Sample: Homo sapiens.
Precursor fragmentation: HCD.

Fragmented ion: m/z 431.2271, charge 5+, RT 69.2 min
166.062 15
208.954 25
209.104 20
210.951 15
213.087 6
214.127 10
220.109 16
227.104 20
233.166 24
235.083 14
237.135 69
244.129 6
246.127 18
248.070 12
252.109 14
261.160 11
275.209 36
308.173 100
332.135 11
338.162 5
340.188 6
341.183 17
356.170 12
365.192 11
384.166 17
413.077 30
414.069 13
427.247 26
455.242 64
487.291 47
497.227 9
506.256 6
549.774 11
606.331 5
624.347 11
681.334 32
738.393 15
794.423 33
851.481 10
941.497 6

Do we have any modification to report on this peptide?
Yes, it carries carbamidomethylation on C11.

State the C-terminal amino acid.
The residue is lysine (K).

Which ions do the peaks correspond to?
m/z 275.209: y2
m/z 487.291: y4
m/z 624.347: y5
m/z 738.393: y6
m/z 851.481: y7
m/z 506.256: y8++
m/z 549.774: y9++
m/z 237.135: b2
m/z 308.173: b3
m/z 455.242: b4
m/z 681.334: b6
m/z 794.423: b7
m/z 941.497: b8
m/z 427.247: a4
m/z 209.104: internal-HA
m/z 213.087: internal-PD
m/z 227.104: internal-PE
m/z 233.166: internal-LF-CO
m/z 244.129: internal-DK
m/z 248.070: internal-SC[Carbamidomethyl]
m/z 252.109: internal-NH
m/z 261.160: internal-LF
m/z 340.188: internal-PEL
m/z 341.183: internal-PDK
m/z 365.192: internal-LNH

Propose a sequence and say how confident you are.
  VHAFPELFLSC[Carbamidomethyl]LNHPDKK - 0.99

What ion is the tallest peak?
Assignment for m/z 308.173: b3, i.e. the first 3 residues (VHA), charge 1+.

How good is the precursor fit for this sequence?
Calc. m/z 431.2260, error +2.6 ppm.